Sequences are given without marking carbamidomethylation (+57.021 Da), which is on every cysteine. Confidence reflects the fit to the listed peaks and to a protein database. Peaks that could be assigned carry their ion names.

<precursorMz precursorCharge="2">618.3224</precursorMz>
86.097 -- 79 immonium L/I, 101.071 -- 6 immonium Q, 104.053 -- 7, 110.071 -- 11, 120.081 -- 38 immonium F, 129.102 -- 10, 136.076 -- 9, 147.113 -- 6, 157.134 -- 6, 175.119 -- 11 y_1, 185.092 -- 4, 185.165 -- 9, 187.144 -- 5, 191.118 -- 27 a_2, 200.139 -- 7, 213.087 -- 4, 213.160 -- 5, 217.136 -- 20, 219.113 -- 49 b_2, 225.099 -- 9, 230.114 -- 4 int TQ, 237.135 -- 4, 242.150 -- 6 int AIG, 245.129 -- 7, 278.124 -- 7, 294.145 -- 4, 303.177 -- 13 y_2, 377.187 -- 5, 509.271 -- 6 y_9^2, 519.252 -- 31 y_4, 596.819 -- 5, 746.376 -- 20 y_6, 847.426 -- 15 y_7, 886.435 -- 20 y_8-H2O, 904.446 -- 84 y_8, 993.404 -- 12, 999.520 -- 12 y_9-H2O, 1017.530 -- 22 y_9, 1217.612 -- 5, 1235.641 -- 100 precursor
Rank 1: FAIGTQVSEQR
Assignment confidence: near certain
Chemical formula: C53H86N16O18
Monoisotopic mass: 1234.6306 Da
Share of listed intensity explained: 77%
Cleavages seen: 7 of 10
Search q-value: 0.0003
From protein: DNA replication licensing factor MCM5 (NEMVEDRAFT_v1g238608, A7RIT1)
Location: 679-689
Organism: Nematostella vectensis
Neutral mass: 1234.630 Da

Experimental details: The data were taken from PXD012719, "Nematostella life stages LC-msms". The sample under study is from Nematostella vectensis. Cleavage enzyme: trypsin. MS/MS acquired on Q Exactive. The software merged each recognised isotope cluster into one peak at charge 1.